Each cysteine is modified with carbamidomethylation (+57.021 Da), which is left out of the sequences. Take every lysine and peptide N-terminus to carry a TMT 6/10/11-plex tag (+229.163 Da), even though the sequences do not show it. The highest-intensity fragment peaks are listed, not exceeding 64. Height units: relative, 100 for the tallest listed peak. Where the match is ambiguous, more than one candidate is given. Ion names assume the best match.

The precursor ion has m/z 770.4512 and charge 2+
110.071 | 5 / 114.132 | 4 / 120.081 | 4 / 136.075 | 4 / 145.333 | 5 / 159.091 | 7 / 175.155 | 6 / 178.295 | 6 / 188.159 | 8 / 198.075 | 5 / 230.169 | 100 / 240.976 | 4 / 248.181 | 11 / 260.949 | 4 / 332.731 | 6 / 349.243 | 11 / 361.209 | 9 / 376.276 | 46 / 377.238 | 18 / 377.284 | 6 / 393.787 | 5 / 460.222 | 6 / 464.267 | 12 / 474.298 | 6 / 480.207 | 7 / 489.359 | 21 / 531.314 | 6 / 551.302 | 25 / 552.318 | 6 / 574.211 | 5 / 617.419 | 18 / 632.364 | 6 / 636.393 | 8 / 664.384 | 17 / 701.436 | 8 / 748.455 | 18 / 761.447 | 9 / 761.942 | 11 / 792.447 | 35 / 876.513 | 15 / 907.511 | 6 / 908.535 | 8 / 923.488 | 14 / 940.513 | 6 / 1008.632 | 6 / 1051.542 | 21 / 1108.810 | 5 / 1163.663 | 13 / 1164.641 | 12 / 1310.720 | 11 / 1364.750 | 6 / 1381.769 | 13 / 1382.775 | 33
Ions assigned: {"y1": 376.276, "y2": 489.359, "y3": 617.419, "y4": 748.455, "y5": 876.513, "y8": 1163.663, "b1": 377.238, "b2": 464.267, "b3": 551.302, "b4": 664.384, "b5": 792.447, "b6": 923.488, "b7": 1051.542, "b8": 1164.641, "a1": 349.243, "a4": 636.393, "p-H2O++": 761.447, "p-NH3++": 761.942, "int SIQM": 460.222, "immonium F": 120.081, "whole tag": 230.169}
Top hit: FSSIQMQLK
Confidence: 0.99
Runners-up: none close
Mass error: -1.2 ppm

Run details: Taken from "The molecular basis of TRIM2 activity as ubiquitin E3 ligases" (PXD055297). The study covers Homo sapiens and Mus musculus. Sample details: method: TMT isobaric labelling, high pH reversed-phase fractionation, nanoLC-MS/MS DDA; fraction: fraction 7. Protease used: trypsin. Peptide fragmentation: HCD.